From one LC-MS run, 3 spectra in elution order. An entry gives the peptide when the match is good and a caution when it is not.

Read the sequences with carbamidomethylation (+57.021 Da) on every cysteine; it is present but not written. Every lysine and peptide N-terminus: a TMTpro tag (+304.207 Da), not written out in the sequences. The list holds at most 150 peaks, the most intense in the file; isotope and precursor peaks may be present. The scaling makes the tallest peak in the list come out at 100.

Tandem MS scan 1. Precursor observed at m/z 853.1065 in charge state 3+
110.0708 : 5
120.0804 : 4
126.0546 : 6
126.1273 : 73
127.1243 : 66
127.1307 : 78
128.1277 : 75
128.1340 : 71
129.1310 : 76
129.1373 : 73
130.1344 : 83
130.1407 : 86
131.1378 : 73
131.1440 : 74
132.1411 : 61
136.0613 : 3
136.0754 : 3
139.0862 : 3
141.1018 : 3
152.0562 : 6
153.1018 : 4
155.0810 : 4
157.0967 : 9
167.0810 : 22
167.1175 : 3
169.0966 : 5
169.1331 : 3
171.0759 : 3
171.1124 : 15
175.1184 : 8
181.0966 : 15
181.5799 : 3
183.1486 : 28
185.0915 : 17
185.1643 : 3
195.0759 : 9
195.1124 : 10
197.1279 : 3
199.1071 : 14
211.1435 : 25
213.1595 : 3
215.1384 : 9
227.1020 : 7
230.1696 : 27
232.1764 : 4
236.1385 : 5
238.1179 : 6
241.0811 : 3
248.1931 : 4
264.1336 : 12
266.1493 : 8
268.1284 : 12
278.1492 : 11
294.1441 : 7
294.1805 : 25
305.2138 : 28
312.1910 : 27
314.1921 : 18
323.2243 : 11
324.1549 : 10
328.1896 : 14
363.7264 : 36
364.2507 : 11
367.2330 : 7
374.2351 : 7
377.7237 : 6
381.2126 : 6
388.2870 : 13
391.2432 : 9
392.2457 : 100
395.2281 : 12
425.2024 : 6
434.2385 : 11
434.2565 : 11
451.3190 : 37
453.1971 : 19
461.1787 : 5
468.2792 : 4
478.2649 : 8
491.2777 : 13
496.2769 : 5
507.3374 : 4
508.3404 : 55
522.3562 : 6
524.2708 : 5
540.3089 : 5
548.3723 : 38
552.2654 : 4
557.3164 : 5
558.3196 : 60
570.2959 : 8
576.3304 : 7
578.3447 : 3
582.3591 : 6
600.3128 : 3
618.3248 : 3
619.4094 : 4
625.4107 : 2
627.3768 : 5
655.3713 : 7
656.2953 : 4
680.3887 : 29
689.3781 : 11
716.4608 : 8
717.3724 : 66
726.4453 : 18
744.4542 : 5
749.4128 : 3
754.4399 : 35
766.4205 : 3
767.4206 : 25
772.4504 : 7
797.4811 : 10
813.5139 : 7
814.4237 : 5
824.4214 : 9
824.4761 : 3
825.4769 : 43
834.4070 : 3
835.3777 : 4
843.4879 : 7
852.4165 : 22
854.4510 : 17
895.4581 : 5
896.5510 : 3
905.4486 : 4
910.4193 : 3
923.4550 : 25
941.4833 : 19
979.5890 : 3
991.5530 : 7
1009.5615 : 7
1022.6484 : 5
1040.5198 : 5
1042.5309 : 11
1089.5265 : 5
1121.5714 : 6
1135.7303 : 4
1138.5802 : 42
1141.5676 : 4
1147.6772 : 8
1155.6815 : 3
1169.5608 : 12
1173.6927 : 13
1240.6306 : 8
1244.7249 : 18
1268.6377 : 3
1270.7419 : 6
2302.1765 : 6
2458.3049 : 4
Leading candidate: SPS(ph)PVAPSPLTPTSSSGDGK
Conf.: secure, 98%
Modified residues: phosphorylation on S3
Elemental formula: C95[13C]14H180N23[15N]4O40P
Monoisotopic mass: 2556.2970 Da
Cleavages seen: 12 of 19
Fragment matches: y1 451.3190, y2 508.3404, y3++ 312.1910, y4 680.3887, y5 767.4206, y7 941.4833, y8 1042.5309, y9++ 570.2959, y10 1240.6306, b1 392.2457, b3 656.2953, b6 923.4550, y5-H2O 749.4128, y9-H2O 1121.5714, y12-NH3++ 717.3724, b3-H3PO4 558.3196, b4-H3PO4 655.3713, b5-H3PO4 754.4399, b5-H2O 834.4070, b6-H3PO4 825.4769, b6-H2O 905.4486, b8-H3PO4 1009.5615, b8-H2O 1089.5265, a1 364.2507, a6 895.4581, int. AP-CO 141.1018, int. PS-CO 157.0967, int. PS-H2O 167.0810, int. AP 169.0966, int. PV-CO 169.1331, int. VA 171.1124, int. TP-H2O 181.0966, int. PL-CO 183.1486, int. PS 185.0915, int. PV 197.1279, int. TP 199.1071, int. PL 211.1435, int. LT 215.1384, int. PSPL 395.2281, int. PS(ph)PV 461.1787, int. PSPLT 496.2769, whole tag 305.2138, tag reporter 126.1273, tag reporter 127.1243, tag reporter 127.1307, tag reporter 128.1277, tag reporter 128.1340, tag reporter 129.1310, tag reporter 129.1373, tag reporter 130.1344, tag reporter 130.1407, tag reporter 131.1378, tag reporter 131.1440, tag reporter 132.1411

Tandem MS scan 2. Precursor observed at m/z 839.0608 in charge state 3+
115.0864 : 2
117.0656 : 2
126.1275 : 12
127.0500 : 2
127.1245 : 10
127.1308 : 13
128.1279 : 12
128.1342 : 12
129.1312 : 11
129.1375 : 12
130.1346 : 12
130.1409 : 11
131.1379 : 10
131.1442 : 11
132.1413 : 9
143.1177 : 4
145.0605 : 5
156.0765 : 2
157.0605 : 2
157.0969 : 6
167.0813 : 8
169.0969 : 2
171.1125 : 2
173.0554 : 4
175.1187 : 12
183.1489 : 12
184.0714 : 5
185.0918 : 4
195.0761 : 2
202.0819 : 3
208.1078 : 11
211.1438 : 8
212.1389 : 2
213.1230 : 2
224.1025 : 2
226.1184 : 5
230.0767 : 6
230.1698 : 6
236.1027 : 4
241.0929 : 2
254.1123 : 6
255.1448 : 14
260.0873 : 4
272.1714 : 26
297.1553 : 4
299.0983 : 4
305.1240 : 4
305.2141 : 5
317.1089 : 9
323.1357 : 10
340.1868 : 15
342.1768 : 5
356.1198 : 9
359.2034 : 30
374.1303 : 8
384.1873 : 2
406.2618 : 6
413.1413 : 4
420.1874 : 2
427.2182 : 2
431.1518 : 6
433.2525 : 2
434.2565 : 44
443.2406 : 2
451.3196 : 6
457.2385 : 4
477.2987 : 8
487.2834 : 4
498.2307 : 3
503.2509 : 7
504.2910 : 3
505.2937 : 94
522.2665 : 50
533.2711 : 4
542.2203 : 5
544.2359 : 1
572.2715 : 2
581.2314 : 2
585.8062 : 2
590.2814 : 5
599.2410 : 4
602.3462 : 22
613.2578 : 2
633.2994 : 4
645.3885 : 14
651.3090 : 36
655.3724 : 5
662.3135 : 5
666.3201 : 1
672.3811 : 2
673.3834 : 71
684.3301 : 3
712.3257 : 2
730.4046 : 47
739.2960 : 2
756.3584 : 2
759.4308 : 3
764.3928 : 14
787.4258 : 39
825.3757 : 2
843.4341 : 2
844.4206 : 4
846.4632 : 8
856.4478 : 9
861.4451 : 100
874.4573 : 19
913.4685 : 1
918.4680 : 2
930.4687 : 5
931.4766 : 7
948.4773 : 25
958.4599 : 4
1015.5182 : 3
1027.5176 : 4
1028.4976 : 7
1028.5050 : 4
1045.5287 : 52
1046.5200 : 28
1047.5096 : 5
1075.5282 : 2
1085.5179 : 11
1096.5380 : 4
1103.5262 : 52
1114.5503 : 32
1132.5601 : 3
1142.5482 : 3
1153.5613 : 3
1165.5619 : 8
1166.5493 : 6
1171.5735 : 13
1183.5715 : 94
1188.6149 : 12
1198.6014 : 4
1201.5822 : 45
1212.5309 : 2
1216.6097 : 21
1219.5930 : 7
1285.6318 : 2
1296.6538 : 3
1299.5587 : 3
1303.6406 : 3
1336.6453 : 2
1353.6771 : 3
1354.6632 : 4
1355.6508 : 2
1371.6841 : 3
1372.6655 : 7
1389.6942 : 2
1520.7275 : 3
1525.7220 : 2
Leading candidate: EAPAGGSGDGLSS(ph)PSPLEYSPR
Conf.: probable, 95%
Modified residues: phosphorylation on S13
Elemental formula: C98[13C]7H165N26[15N]2O41P
Monoisotopic mass: 2514.1600 Da
Cleavages seen: 20 of 21
Fragment matches: y1 175.1187, y2 272.1714, y3 359.2034, y4 522.2665, y5 651.3090, y6 764.3928, y7 861.4451, y8 948.4773, y9 1045.5287, y10 1212.5309, y11 1299.5587, b1 434.2565, b2 505.2937, b3 602.3462, b4 673.3834, b5 730.4046, b6 787.4258, b7 874.4573, b8 931.4766, b10 1103.5262, b11 1216.6097, b12 1303.6406, y2-NH3 255.1448, y3-NH3 342.1768, y5-H2O 633.2994, y7-H2O 843.4341, y7-NH3 844.4206, y8-H2O 930.4687, y9-H2O 1027.5176, y9-NH3 1028.5050, y10-H3PO4 1114.5503, y11-H3PO4 1201.5822, y13-H3PO4 1371.6841, b2-H2O 487.2834, b4-H2O 655.3724, b7-H2O 856.4478, b8-H2O 913.4685, b9-H2O 1028.4976, b10-H2O 1085.5179, b11-H2O 1198.6014, b12-H2O 1285.6318, b13-H3PO4 1372.6655, a1 406.2618, a2 477.2987, a4 645.3885, a6 759.4308, a7 846.4632, a10 1075.5282, a11 1188.6149, int. GS-CO 117.0656, int. GS-H2O 127.0500, int. GL-CO 143.1177, int. GS 145.0605, int. PS-CO 157.0969, int. PS-H2O 167.0813, int. AP 169.0969, int. GL 171.1125, int. GD 173.0554, int. PL-CO 183.1489, int. GGS-H2O 184.0714, int. PS 185.0918, int. GGS 202.0819, int. PL 211.1438, int. PAG 226.1184, int. GDG 230.0767, int. SGD 260.0873, int. APAG 297.1553, int. GSGD 317.1089, int. PLE 340.1868, int. SPLE 427.2182, int. PLEY 503.2509, int. PLEYS 590.2814, whole tag 305.2141, tag reporter 126.1275, tag reporter 127.1245, tag reporter 127.1308, tag reporter 128.1279, tag reporter 128.1342, tag reporter 129.1312, tag reporter 129.1375, tag reporter 130.1346, tag reporter 130.1409, tag reporter 131.1379, tag reporter 131.1442, tag reporter 132.1413

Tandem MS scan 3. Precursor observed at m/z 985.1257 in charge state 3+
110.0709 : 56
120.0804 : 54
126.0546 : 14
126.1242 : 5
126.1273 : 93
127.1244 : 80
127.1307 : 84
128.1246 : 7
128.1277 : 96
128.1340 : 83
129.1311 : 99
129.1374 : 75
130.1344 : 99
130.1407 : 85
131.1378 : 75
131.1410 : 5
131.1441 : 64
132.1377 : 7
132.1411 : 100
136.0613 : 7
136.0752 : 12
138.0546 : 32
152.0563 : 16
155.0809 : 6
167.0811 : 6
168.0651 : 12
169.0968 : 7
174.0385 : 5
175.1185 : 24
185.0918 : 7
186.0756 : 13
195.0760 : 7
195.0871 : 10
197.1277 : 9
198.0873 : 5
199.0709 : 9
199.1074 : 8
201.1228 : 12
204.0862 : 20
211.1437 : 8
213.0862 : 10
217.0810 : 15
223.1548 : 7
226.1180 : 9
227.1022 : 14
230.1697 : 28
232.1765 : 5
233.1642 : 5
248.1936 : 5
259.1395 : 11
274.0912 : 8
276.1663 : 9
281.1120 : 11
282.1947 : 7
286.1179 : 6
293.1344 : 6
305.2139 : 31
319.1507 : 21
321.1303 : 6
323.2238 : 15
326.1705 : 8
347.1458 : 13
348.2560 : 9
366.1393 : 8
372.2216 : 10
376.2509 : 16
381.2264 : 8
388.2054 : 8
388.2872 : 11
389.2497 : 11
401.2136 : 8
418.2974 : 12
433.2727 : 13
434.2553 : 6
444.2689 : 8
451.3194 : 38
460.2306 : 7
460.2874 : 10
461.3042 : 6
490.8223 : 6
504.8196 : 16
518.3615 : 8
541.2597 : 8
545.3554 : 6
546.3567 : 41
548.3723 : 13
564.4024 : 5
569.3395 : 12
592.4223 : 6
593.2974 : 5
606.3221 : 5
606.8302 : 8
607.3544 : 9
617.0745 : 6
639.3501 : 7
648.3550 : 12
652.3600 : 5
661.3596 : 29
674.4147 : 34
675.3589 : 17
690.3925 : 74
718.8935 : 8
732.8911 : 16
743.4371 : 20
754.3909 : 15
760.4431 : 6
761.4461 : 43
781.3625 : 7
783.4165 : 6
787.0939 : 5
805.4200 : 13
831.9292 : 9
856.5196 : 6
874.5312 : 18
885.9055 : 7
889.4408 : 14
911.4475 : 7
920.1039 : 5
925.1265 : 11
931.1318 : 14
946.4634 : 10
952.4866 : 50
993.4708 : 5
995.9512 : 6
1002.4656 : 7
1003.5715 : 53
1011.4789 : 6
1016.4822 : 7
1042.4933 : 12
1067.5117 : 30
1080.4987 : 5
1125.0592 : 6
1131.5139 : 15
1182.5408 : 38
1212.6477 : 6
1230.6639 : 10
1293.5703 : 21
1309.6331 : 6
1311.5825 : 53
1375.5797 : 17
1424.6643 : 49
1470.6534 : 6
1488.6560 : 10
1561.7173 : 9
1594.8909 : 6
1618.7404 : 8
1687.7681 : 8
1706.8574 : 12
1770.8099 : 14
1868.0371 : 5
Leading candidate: AGLQSLETS(ph)GHLEDDFDM(ox)FALTR
Conf.: favoured, 75%
Other possibilities: AGLQSLET(ph)SGHLEDDFDM(ox)FALTR - outside chance, 20%
Fragment matches for the leading candidate: y1 175.1185, y2 276.1663, y3 389.2497, y4 460.2874, y5 607.3544, y6 754.3909, y8 1016.4822, y9 1131.5139, y11 1375.5797, y12 1488.6560, b1 376.2509, b2 433.2727, b3 546.3567, b4 674.4147, b5 761.4461, b6 874.5312, b7 1003.5715, y2-NH3 259.1395, y3-NH3 372.2216, y6-CH4SO 690.3925, y8-CH4SO 952.4866, y9-CH4SO 1067.5117, y10-CH4SO 1182.5408, y11-CH4SO 1311.5825, y12-CH4SO 1424.6643, y12-H2O 1470.6534, y13-CH4SO 1561.7173, y14-CH4SO 1618.7404, b5-H2O 743.4371, b6-H2O 856.5196, b10-H3PO4 1230.6639, b13-H3PO4++ 805.4200, a1 348.2560, a3 518.3615, immonium H 110.0709, immonium F 120.0804, whole tag 305.2139, tag reporter 126.1242, tag reporter 126.1273, tag reporter 127.1244, tag reporter 127.1307, tag reporter 128.1246, tag reporter 128.1277, tag reporter 128.1340, tag reporter 129.1311, tag reporter 129.1374, tag reporter 130.1344, tag reporter 130.1407, tag reporter 131.1378, tag reporter 131.1410, tag reporter 131.1441, tag reporter 132.1377, tag reporter 132.1411

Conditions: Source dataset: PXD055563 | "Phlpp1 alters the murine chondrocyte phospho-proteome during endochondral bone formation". organism=Mus musculus. Recorded for this sample: material: chondrocytes; extract: phosphopeptide enriched (Fe-NTA); fraction: 08. Proteolysis was carried out with trypsin. Analysis was carried out on Orbitrap Fusion Lumos.